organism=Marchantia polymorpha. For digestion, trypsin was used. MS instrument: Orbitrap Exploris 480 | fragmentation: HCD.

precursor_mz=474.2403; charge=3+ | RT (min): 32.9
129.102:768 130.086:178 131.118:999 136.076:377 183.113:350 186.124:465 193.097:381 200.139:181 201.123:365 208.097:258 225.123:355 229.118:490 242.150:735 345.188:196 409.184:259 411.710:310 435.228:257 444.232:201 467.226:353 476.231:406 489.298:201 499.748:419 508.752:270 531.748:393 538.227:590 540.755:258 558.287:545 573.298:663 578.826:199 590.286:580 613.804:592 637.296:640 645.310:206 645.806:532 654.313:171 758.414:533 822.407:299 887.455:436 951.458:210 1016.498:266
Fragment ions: 409.18 (y3 +SM(+15.99)R); 538.23 (y4 +E); 637.30 (y5 +V); 822.41 (y7 +GK); 411.71 (y7++); 951.46 (y8 +E); 476.23 (y8++); 540.76 (y9++ +E); 590.29 (y10++ +V); 654.31 (y11++ +Q); 242.15 (b2 +LQ); 345.19 (y3-CH4SO); 573.30 (y5-CH4SO); 758.41 (y7-CH4SO); 887.46 (y8-CH4SO); 444.23 (y8-CH4SO++); 467.23 (y8-H2O++); 1016.50 (y9-CH4SO); 508.75 (y9-CH4SO++); 531.75 (y9-H2O++); 558.29 (y10-CH4SO++); 645.31 (y11-H2O++); 645.81 (y11-NH3++); 225.12 (b2-NH3)
Proposed peptides:
1. LQVEEGKVESM(+15.99)R - near certain
PTMs: oxidation on M11
Chemical formula: C58H101N17O22S
Calculated mass: 1419.7028 Da
Intensity explained: 59%
From protein: TATA element modulatory factor 1 TATA binding domain-containing protein (MARPO_0013s0180, A0A2R6XIP2)
Precursor neutral mass: 1419.699 Da
Order taken from the database: G6-K7, S10-R12